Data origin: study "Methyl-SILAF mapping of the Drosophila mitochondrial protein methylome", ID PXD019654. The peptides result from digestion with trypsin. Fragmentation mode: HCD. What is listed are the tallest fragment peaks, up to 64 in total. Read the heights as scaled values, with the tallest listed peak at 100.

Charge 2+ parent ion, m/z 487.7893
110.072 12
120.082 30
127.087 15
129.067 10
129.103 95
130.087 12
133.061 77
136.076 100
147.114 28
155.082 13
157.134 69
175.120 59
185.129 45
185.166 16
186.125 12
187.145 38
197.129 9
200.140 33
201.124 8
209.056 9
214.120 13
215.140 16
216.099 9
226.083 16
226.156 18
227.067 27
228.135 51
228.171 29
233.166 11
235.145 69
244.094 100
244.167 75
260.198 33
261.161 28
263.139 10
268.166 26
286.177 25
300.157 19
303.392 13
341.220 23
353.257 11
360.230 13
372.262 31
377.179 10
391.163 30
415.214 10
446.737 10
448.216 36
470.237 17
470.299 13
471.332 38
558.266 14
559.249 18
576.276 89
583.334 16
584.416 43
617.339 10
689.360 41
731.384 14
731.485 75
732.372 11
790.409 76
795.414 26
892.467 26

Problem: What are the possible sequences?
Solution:
1. DQFIVKPK (0.99)

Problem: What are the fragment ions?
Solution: Imm-F 120.082, y1-18 129.103, y1-17 130.087, y1 147.114, a2 216.099, b2-18 226.083, y2-18 226.156, b2-17 227.067, b2 244.094, y2 244.167, internal FIV 360.230, y3 372.262, b3 391.163, y4 471.332, y5 584.416, y6 731.485

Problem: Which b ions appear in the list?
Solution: b2 and b3.

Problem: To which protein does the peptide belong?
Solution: Ubiquinol-cytochrome c reductase complex assembly factor 1 (Uqcc1, Q9VRZ7), residues 241 to 248.

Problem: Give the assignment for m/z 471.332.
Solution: At m/z 471.332 the ion is y4, which denotes the last 4 residues (VKPK), charge 1+.